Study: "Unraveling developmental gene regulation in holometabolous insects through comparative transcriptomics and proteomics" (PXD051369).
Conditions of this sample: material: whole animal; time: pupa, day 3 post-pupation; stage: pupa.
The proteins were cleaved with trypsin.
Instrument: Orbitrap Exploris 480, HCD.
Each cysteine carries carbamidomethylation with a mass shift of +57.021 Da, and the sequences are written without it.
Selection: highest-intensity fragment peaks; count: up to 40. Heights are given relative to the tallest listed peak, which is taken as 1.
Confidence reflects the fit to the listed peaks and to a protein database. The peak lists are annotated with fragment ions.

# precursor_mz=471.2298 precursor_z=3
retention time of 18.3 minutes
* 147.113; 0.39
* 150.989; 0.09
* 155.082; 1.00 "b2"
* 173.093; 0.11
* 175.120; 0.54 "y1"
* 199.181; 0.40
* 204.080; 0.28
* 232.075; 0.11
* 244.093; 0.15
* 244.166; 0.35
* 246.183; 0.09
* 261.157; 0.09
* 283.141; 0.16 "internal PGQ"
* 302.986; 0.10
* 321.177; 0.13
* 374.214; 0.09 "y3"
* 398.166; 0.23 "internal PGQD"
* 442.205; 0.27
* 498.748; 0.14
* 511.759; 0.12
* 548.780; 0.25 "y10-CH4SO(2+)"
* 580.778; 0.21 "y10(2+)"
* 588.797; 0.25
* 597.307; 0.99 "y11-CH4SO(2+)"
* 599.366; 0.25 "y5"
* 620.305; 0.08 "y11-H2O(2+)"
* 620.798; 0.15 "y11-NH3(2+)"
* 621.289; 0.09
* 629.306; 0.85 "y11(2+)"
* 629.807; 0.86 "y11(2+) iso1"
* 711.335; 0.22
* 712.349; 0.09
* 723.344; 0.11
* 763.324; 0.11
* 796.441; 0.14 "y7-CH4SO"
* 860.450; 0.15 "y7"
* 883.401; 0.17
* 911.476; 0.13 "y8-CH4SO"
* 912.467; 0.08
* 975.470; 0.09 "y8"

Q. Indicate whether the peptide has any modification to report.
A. Yes, the peptide bears oxidation on M8.

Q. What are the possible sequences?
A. GPPGQDNM(+15.99)KPAQR - 99%

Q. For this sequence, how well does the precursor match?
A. From the calculated m/z, 471.2297, an error of +0.1 ppm follows.

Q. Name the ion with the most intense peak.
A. The signal at m/z 155.082 is annotated b2: the first 2 residues (GP), charge 1+.

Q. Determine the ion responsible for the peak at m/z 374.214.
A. For m/z 374.214, the assignment is y3: the last 3 residues (AQR), charge 1+.